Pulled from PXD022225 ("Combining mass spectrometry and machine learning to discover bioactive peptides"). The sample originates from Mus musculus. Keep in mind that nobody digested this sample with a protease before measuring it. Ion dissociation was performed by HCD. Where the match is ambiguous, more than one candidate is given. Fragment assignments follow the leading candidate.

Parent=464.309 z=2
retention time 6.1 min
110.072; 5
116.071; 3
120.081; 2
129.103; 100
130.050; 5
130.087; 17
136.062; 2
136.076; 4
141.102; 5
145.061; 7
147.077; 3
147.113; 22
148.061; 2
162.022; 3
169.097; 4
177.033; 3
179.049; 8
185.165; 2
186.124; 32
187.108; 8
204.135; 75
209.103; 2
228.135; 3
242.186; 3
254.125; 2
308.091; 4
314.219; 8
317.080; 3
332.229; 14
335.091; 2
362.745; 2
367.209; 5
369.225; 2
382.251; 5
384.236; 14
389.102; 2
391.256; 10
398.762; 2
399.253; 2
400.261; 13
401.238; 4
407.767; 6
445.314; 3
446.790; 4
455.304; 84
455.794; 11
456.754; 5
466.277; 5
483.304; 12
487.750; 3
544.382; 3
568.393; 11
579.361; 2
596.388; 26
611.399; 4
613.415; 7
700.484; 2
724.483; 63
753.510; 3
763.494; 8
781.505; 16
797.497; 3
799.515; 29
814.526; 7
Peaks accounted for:
mz,ion
147.113,y1 +K
204.135,y2 +G
332.229,y3 +K
445.314,y4 +I
544.382,y5 +V
700.484,y6 +R
814.526,y7 +N
407.767,y7(2+)
228.135,b2 +IN
384.236,b3 +R
483.304,b4 +V
596.388,b5 +I
724.483,b6 +K
362.745,b6(2+)
781.505,b7 +G
391.256,b7(2+)
129.103,y1-H2O
130.087,y1-NH3
186.124,y2-H2O
187.108,y2-NH3
314.219,y3-H2O
797.497,y7-NH3
399.253,y7-NH3(2+)
367.209,b3-NH3
466.277,b4-NH3
579.361,b5-NH3
763.494,b7-H2O
382.251,b7-H2O(2+)
568.393,a5
753.510,a7
455.304,precursor-H2O(2+)
455.794,precursor-NH3(2+)
242.186,IK internal
Suggested sequence: INRVIKGK
Est. probability: 0.99
Mods: none; Chemical formula: C41H78N14O10; Calculated mass: 926.6025 Da; Intensity explained: 80%; Species: Mus musculus; Order not fixed by the main ion series: none